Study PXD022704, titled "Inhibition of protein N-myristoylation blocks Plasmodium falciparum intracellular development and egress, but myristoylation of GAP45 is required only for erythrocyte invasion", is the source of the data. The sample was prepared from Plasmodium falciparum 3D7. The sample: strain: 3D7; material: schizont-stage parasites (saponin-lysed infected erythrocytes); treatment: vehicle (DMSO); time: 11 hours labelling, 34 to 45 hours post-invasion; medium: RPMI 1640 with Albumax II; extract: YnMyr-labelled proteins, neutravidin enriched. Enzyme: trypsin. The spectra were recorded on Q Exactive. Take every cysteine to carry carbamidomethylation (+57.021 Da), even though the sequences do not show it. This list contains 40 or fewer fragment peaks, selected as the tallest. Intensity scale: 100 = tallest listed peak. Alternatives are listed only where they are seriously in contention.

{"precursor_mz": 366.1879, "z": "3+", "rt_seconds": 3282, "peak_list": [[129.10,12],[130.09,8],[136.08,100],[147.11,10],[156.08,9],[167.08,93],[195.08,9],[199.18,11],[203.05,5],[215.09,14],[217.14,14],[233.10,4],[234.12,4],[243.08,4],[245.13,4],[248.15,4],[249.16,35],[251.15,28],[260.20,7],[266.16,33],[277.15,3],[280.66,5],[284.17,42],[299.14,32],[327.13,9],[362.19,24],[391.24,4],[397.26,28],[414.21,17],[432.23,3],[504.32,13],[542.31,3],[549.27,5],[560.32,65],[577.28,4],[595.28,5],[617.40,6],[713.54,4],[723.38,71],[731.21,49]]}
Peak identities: 147.11 -> y1 +K, 284.17 -> y2 +H, 397.26 -> y3 +L, 560.32 -> y4 +Y, 280.66 -> y4++, 723.38 -> y5 +Y, 362.19 -> y5++, 129.10 -> y1-H2O, 130.09 -> y1-NH3, 266.16 -> y2-H2O, 542.31 -> y4-H2O, 243.08 -> b2-H2O, 233.10 -> a2, 217.14 -> int. MI-CO, 245.13 -> int. MI, 249.16 -> int. IY-CO, 251.15 -> int. LH, 277.15 -> int. IY, 299.14 -> int. YY-CO, 327.13 -> int. YY, 414.21 -> int. YLH, 577.28 -> int. YYLH, 136.08 -> immonium Y
Ranking:
  EMIYYLHK | 99%
Molecular formula: C52H77N11O13S
Calculated monoisotopic mass: 1095.5423 Da
Precursor error: -0.4 ppm
Share of listed intensity explained: 69%
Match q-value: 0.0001
Organism: Plasmodium falciparum
Precursor neutral mass: 1095.542 Da
Residues the ladder does not order: E1-I3